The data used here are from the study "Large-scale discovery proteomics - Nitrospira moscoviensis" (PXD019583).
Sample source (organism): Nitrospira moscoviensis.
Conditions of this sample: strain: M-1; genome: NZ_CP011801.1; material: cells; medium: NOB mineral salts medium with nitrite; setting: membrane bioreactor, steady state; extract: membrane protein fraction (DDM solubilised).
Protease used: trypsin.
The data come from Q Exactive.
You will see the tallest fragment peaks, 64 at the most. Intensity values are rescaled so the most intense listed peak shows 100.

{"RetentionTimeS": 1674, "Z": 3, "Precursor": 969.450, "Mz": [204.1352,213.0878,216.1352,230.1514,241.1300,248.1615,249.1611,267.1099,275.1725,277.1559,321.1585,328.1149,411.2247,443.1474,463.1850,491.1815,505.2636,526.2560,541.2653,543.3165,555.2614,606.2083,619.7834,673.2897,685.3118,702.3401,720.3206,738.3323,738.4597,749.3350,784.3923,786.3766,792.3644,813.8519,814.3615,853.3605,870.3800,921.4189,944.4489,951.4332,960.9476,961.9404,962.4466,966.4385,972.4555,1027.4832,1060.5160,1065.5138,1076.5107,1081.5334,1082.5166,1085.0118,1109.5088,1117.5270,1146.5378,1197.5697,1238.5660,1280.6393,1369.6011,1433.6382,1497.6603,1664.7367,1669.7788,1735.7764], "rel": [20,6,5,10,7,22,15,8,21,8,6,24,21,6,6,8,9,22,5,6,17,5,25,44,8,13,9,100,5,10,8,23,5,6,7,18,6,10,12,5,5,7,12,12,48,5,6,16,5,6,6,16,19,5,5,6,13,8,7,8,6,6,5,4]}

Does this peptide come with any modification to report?
No, nothing to report.

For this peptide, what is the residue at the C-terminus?
K = lysine.

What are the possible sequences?
TREGNDLWHEMQESKVIDPDDYTK
Est. probability: 0.99
Close rivals: -

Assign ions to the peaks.
213.0878 → int DP
216.1352 → int SK
230.1514 → y2-H2O
241.1300 → b2-NH3
248.1615 → y2
267.1099 → int HE
328.1149 → int DPD
411.2247 → y3
491.1815 → int PDDY
526.2560 → y4
555.2614 → b9^2+
619.7834 → b10^2+
673.2897 → b6
720.3206 → y6-H2O
738.3323 → y6
749.3350 → b12^2+
786.3766 → b7
813.8519 → b13^2+
853.3605 → y7
921.4189 → b15^2+
961.9404 → b16-H2O^2+
962.4466 → b16-NH3^2+
966.4385 → y8
972.4555 → b8
1065.5138 → y9
1085.0118 → b18^2+
1109.5088 → b9
1117.5270 → y18^2+
1238.5660 → b10
1280.6393 → y11
1369.6011 → b11
1497.6603 → b12